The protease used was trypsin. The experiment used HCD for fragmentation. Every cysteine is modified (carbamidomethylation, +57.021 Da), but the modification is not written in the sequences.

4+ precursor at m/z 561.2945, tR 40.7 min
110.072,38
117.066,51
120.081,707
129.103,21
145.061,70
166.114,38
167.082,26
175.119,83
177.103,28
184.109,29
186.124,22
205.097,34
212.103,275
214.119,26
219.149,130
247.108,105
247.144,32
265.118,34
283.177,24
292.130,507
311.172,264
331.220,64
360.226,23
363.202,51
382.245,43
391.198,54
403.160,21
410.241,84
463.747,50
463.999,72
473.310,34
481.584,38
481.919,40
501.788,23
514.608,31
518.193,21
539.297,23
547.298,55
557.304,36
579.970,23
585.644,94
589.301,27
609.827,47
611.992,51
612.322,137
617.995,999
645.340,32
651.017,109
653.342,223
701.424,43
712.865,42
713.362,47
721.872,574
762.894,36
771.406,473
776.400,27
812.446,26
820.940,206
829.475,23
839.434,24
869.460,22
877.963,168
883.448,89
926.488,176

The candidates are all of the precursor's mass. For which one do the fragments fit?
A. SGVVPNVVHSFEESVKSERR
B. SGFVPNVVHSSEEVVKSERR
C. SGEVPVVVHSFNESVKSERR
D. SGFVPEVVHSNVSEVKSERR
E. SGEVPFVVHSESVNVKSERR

B, that is, SGFVPNVVHSSEEVVKSERR. Matched b and y fragment ions: 5 for A, 20 for B, 5 for C, 12 for D and 5 for E.

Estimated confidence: almost certain
Explained peaks: 175.119 [y1], 331.220 [y2], 166.114 [y2++], 547.298 [y4], 501.788 [y8++], 609.827 [y10++], 653.342 [y11++], 721.872 [y12++], 481.584 [y12+++], 771.406 [y13++], 514.608 [y13+++], 820.940 [y14++], 877.963 [y15++], 585.644 [y15+++], 926.488 [y16++], 617.995 [y16+++], 651.017 [y17+++], 145.061 [b2], 292.130 [b3], 391.198 [b4], 557.304 [y9-H2O++], 712.865 [y12-H2O++], 713.362 [y12-NH3++], 762.894 [y13-NH3++], 839.434 [b16-H2O++], 883.448 [b17-NH3++], 117.066 [a2], 363.202 [a4], 177.103 [int GF-CO], 184.109 [int PN-CO], 186.124 [int NV-CO], 205.097 [int GF], 212.103 [int PN], 214.119 [int NV], 219.149 [int FV-CO], 247.144 [int FV], 311.172 [int VPN], 410.241 [int VPNV], 110.072 [imm. H], 120.081 [imm. F], 481.919 [y12+++ M+1]